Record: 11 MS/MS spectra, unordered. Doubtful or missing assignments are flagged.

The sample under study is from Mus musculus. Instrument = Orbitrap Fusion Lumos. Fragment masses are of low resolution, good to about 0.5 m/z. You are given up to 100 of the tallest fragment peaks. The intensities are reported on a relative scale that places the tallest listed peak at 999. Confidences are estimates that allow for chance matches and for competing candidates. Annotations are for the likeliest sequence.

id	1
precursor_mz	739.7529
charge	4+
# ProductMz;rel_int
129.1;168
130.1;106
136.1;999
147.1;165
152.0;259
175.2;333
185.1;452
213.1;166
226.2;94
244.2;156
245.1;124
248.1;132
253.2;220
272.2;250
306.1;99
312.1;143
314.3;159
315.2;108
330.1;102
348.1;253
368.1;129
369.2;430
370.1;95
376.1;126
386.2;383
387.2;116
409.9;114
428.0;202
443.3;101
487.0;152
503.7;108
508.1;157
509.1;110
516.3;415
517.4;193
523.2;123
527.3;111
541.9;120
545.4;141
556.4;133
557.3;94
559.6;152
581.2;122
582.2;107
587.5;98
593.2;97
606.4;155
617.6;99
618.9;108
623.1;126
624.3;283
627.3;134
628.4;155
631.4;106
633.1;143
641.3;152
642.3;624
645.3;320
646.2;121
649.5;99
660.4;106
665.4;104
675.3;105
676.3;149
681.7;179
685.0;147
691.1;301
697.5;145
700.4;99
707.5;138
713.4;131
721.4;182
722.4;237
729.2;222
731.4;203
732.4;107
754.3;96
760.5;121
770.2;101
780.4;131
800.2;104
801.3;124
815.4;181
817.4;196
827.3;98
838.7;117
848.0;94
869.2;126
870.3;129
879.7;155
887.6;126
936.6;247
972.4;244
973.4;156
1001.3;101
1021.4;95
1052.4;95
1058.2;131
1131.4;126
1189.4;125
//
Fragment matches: nothing assigned
Candidate sequences: no peptide assigned

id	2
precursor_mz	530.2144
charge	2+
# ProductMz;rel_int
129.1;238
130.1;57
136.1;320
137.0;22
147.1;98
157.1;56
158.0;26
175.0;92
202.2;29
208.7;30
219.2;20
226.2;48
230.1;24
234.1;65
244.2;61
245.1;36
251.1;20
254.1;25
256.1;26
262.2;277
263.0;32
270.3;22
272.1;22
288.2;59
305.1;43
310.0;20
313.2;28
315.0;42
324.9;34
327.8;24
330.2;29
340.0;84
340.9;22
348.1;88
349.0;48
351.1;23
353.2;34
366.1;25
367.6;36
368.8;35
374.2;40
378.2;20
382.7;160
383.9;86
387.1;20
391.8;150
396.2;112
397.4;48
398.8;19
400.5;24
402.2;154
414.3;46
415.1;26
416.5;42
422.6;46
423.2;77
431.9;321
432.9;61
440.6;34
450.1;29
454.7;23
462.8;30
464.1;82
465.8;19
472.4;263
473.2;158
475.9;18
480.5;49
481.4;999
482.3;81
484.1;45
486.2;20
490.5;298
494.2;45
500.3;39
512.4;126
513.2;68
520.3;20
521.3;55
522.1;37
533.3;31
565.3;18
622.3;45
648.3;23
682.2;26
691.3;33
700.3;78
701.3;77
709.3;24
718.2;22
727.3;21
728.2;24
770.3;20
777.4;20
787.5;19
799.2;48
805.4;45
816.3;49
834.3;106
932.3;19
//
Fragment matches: 175.0 is y1 +R | 262.2 is y2 +S | 622.3 is y6 | 244.2 is y2-H2O | 374.2 is y3-NH3 | 691.3 is y7-H3PO4 | 805.4 is y8-H3PO4 | 254.1 is b2-NH3 | 340.0 is b3-H3PO4 | 484.1 is b5-H3PO4 | 700.3 is b7-H3PO4 | 787.5 is b8-H3PO4 | 129.1 is a1 | 481.4 is p-H3PO4++
Candidate sequences:
1) RNS(+79.97)GSSESR [0.85]
2) RNSGS(+79.97)SESR [0.10]
Modifications: phosphorylation on S3
Formula: C35H63N16O20P
Protein's organism: Mus musculus

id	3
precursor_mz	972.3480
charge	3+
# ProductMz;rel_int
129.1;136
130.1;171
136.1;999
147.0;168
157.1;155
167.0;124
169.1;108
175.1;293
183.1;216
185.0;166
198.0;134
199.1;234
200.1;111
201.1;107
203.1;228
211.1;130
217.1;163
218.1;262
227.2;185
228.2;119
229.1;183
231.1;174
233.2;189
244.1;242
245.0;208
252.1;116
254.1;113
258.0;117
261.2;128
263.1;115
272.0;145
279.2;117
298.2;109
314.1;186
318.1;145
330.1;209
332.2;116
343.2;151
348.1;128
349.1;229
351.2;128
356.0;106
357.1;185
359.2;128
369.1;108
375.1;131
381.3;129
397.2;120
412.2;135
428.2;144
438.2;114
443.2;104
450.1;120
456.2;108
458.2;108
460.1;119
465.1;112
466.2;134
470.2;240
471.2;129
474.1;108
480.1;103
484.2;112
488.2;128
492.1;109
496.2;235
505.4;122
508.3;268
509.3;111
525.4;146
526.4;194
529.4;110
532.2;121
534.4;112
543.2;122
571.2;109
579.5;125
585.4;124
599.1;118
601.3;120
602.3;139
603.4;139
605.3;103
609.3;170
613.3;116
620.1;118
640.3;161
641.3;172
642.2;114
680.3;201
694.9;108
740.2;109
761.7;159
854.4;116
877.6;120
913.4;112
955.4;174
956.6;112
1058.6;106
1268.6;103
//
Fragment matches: 147.0 is y1 +K | 218.1 is y2 +A | 349.1 is y3 +M | 496.2 is y4 +F | 609.3 is y5 +L | 680.3 is y6 +A | 854.4 is y8 +SS | 955.4 is y9 +T | 740.2 is y13++ | 185.0 is b2-H2O | 272.0 is b3-H2O | 175.1 is y3++ or a2 | 956.6 is y9 iso1
Candidate sequences:
1) DSSDDS(+79.97)DSSEESDIDS(+79.97)ETSSALFMAK [0.10]
2) DSS(+79.97)DDSDSSEESDIDS(+79.97)ETSSALFMAK [0.10]
3) DSSDDSDS(+79.97)SEESDIDS(+79.97)ETSSALFMAK [0.10]
4) DSSDDSDSS(+79.97)EESDIDS(+79.97)ETSSALFMAK [0.05]

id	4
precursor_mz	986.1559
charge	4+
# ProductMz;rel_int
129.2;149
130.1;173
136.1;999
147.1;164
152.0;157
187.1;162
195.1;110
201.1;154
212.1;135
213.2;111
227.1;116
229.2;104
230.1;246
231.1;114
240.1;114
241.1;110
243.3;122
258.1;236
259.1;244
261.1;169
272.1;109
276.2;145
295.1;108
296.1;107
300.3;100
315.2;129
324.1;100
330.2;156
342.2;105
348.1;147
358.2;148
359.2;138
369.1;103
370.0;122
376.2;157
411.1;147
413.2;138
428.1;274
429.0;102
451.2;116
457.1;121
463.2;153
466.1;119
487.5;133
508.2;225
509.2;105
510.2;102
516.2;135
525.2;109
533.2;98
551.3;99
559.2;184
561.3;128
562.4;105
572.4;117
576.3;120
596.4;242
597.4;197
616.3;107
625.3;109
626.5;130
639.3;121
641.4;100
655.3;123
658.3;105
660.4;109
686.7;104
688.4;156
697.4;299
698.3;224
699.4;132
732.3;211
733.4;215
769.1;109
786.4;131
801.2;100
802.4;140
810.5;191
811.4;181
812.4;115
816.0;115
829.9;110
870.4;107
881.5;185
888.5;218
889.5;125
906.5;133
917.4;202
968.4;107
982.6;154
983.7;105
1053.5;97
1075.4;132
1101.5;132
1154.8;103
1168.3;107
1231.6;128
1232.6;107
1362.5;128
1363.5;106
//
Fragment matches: 147.1 is y1 +K | 376.2 is y3 +QT | 596.4 is y5 +GY | 697.4 is y6 +T | 810.5 is y7 +L | 881.5 is y8 +A | 982.6 is y9 +T | 315.2 is b3 +KGE | 559.2 is b5 +LM | 688.4 is b6 +E | 802.4 is b7 +N | 917.4 is b8 +D | 1231.6 is b11 +QDA | 616.3 is b11++ | 1362.5 is b12 +M | 136.1 is imm(Y) | 983.7 is y9 iso1 | 1232.6 is b11 iso1 | 1363.5 is b12 iso1
Candidate sequences:
1) KGELMENDQDAMEYS(+79.97)S(+79.97)EEEEVDLQTALTGYQTK [0.60]
2) KGELMENDQDAMEY(+79.97)S(+79.97)SEEEEVDLQTALTGYQTK [0.15]
3) KGELMENDQDAMEY(+79.97)SS(+79.97)EEEEVDLQTALTGYQTK [0.15]
Protein's organism: Mus musculus

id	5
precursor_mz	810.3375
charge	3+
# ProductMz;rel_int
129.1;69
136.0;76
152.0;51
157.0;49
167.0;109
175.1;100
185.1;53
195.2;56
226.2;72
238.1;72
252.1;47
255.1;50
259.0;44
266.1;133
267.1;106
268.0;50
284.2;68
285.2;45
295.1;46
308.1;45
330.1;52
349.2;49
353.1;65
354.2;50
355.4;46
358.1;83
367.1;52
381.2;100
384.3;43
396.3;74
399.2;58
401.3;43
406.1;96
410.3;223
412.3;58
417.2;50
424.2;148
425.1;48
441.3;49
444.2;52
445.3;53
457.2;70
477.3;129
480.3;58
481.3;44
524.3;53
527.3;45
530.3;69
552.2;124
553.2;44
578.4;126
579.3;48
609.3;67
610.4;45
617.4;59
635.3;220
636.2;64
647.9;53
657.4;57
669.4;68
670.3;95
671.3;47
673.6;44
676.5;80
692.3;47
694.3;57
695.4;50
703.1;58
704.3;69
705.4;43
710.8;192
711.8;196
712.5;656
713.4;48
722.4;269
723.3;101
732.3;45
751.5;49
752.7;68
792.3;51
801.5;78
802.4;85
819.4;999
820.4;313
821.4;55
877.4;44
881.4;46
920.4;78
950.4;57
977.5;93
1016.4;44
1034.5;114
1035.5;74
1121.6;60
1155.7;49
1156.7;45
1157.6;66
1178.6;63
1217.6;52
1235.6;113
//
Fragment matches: nothing assigned
Candidate sequences: no confident match

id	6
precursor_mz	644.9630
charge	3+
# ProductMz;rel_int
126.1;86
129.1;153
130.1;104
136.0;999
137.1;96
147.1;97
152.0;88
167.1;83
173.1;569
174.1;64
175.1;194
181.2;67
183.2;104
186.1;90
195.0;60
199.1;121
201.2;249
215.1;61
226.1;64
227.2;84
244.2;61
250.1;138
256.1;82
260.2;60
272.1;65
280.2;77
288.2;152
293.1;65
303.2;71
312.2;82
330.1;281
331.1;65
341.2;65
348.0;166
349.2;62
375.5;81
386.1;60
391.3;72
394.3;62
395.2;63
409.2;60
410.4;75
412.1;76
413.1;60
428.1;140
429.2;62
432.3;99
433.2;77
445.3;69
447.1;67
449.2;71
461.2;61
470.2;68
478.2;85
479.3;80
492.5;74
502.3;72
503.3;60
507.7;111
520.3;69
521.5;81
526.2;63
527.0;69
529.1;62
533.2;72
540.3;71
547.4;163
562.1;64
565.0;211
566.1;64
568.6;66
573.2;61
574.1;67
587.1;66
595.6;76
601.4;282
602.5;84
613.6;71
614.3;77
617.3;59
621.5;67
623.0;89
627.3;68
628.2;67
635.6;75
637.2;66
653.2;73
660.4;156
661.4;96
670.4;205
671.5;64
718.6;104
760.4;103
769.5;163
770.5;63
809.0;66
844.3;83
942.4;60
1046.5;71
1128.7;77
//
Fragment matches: 175.1 is y1 +R | 288.2 is y2 +I | 375.5 is y3 +S | 601.4 is y5 +PE | 527.0 is y9++ | 201.2 is b2 +SL | 330.1 is b3 +E | 769.5 is y7-H3PO4 | 521.5 is y10-H3PO4++ | 1128.7 is y11-H3PO4 | 565.0 is y11-H3PO4++ | 621.5 is y12-H3PO4++ | 183.2 is b2-H2O | 312.2 is b3-H2O | 432.3 is b8-H2O++ | 173.1 is a2 | 670.4 is y6-H3PO4 or y12++ | 602.5 is y5 iso1 | 770.5 is y7-H3PO4 iso1
Candidate sequences:
1) SLES(+79.97)PLSSGKVS(+79.97)PESIR [0.80]
2) SLESPLS(+79.97)SGKVS(+79.97)PESIR [0.05]
Protein's organism: Mus musculus

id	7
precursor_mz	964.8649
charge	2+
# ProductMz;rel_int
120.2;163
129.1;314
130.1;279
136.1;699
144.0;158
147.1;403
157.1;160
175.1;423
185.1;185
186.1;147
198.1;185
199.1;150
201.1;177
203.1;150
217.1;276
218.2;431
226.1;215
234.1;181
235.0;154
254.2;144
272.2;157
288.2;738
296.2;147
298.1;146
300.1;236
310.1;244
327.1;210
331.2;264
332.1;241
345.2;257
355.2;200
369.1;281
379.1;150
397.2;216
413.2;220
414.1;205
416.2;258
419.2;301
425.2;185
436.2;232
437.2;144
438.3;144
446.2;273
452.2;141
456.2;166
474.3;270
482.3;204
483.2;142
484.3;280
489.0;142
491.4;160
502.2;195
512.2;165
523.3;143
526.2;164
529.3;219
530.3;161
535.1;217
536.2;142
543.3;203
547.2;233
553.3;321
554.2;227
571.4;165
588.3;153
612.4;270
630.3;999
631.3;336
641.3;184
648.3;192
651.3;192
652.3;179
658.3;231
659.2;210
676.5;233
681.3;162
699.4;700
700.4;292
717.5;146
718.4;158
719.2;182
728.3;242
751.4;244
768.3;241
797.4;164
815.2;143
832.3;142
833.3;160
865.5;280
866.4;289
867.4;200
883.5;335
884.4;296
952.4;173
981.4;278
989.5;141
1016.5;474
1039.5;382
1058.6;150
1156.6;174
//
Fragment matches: 147.1 is y1 +K | 218.2 is y2 +A | 331.2 is y3 +L | 446.2 is y4 +D | 630.3 is y6 +PS | 797.4 is y7 +S(+79.97) | 884.4 is y8 +S | 981.4 is y9 +P | 491.4 is y9++ | 203.1 is b2 +DS | 129.1 is y1-H2O | 201.1 is y2-NH3 | 612.4 is y6-H2O | 699.4 is y7-H3PO4 | 866.4 is y8-H2O | 883.5 is y9-H3PO4 | 185.1 is b2-H2O | 419.2 is b4-H2O | 547.2 is b5-H2O | 175.1 is a2 | 120.2 is imm(F) | 631.3 is y6 iso1 | 700.4 is y7-H3PO4 iso1 | 867.4 is y8-H2O iso1
Candidate sequences:
1) DSFSQESS(+79.97)PSS(+79.97)PSDLAK [0.45]
2) DSFSQES(+79.97)SPSS(+79.97)PSDLAK [0.20]
3) DSFSQESS(+79.97)PS(+79.97)SPSDLAK [0.20]
4) DSFSQES(+79.97)SPS(+79.97)SPSDLAK [0.05]
Protein's organism: Mus musculus

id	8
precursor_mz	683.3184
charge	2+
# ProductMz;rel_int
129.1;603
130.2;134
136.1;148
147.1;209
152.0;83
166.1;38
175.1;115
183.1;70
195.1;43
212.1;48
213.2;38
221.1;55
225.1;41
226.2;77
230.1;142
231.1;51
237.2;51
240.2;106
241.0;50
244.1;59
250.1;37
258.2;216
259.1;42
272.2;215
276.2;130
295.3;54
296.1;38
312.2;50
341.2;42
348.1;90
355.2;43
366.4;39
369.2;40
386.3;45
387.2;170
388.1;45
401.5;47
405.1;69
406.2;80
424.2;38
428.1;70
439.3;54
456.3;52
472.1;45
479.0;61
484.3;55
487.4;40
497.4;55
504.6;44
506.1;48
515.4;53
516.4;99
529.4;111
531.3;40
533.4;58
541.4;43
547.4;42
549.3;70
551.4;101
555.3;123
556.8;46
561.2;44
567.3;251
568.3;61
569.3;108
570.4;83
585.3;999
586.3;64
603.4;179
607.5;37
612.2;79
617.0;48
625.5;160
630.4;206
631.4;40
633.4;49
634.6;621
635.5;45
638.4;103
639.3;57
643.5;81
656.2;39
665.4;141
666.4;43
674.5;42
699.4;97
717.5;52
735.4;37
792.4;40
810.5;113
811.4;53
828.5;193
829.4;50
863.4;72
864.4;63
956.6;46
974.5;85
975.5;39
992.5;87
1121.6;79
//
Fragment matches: 147.1 is y1 +K | 276.2 is y2 +E | 630.4 is y5 +KEP | 258.2 is b2 +EK | 387.2 is b3 +E | 555.3 is b5 +AP | 129.1 is y1-H2O | 355.2 is y3-H2O | 484.3 is y4-H2O | 810.5 is y7-H3PO4 | 240.2 is b2-H2O | 369.2 is b3-H2O | 638.4 is b6-H3PO4 | 992.5 is b9-H3PO4 | 1121.6 is b10-H3PO4 | 230.1 is a2 | 406.2 is y6++ or y7-H3PO4++ | 634.6 is p-H3PO4++ | 388.1 is b3 iso1 | 631.4 is y5 iso1 | 639.3 is b6-H3PO4 iso1
Candidate sequences:
1) EKEAPT(+79.97)KEPEK [0.65]
2) EPEKT(+79.97)PAEKEK [0.25]

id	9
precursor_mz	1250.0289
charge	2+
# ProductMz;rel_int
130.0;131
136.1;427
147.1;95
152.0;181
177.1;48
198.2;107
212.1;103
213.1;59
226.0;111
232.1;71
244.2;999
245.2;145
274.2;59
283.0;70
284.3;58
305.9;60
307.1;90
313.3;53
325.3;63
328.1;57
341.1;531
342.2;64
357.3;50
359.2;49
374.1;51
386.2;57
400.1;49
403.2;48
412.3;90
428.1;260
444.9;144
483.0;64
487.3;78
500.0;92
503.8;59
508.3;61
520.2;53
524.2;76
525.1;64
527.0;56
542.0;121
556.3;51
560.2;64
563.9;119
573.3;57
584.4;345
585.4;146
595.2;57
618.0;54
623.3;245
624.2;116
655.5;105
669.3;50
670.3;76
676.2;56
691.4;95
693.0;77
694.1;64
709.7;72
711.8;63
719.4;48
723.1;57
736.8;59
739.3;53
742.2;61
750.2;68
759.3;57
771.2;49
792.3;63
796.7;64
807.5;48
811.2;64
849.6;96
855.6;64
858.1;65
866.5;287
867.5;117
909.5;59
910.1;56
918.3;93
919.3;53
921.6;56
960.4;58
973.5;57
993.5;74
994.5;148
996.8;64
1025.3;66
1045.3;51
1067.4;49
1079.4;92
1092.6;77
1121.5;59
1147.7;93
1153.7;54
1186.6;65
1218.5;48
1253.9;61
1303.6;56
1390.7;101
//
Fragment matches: 147.1 is y1 +K | 244.2 is y2 +P | 359.2 is y3 +D | 487.3 is y4 +Q | 584.4 is y5 +P | 655.5 is y6 +A | 866.5 is y8 +PN | 994.5 is y9 +Q | 1390.7 is y13 | 849.6 is y8-NH3 | 669.3 is b7-H3PO4 | 750.2 is b7-NH3 | 1092.6 is b11-NH3 | 909.5 is b19-H3PO4++ | 1079.4 is b22-H3PO4++ | 739.3 is a7 | 1218.5 is a12 | 585.4 is y5 iso1 | 867.5 is y8 iso1
Candidate sequences:
1) S(+79.97)AQDGNNASPSHTASQPNAPQDPK [0.55]
2) SAQDGNNAS(+79.97)PSHTASQPNAPQDPK [0.25]
3) SAQDGNNASPS(+79.97)HTASQPNAPQDPK [0.15]
Protein's organism: Mus musculus

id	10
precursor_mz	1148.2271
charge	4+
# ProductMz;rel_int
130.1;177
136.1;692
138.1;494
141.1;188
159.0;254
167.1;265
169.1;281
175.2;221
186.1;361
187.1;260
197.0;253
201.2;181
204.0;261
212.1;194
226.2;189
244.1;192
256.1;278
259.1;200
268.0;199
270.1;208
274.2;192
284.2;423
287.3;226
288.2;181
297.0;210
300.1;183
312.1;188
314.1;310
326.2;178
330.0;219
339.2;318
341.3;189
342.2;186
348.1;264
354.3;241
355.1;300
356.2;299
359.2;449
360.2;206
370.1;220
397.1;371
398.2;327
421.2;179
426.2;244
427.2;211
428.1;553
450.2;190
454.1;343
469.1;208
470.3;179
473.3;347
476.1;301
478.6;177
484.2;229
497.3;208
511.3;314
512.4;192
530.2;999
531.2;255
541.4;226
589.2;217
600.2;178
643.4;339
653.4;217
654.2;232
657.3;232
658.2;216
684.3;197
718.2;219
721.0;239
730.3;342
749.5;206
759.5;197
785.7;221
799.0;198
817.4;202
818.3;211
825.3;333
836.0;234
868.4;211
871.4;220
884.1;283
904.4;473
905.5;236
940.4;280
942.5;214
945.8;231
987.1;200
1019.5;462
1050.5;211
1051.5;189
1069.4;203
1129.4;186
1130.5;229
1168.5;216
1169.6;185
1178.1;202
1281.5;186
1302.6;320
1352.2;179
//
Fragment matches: nothing assigned
Candidate sequences: unidentified

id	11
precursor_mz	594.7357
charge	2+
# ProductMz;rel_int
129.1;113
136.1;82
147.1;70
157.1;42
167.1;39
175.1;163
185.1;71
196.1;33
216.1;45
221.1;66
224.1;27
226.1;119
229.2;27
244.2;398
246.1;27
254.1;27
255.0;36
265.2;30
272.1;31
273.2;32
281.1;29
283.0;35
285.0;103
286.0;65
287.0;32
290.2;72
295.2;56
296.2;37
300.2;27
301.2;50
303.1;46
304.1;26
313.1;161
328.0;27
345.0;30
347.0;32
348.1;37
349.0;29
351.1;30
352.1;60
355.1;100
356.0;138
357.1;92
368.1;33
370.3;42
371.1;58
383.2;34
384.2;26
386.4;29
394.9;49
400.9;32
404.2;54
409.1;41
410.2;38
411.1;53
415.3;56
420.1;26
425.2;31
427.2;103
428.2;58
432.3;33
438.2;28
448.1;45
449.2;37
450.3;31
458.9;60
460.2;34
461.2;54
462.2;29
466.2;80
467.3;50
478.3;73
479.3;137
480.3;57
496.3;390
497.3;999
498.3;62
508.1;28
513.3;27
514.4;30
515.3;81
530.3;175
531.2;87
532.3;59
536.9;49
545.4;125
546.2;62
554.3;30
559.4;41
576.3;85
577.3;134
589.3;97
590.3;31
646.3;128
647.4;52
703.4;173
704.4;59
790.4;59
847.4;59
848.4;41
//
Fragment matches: 175.1 is y1 +R | 246.1 is y2 +A | 303.1 is y3 +G | 404.2 is y4 +T | 589.3 is y7 +GGA | 646.3 is y8 +G | 703.4 is y9 +G | 790.4 is y10 +S | 847.4 is y11 +G | 255.0 is b2 +SS(+79.97) | 285.0 is y3-H2O | 244.2 is b3-H3PO4 | 301.2 is b4-H3PO4 | 559.4 is b8-H3PO4 | 371.1 is a4 | 515.3 is y6-NH3 or a6 | 590.3 is y7 iso1 | 647.4 is y8 iso1 | 704.4 is y9 iso1 | 848.4 is y11 iso1
Candidate sequences:
1) SS(+79.97)SGSGGGGATGAR [0.55]
2) S(+79.97)SSGSGGGGATGAR [0.40]
Protein's organism: Mus musculus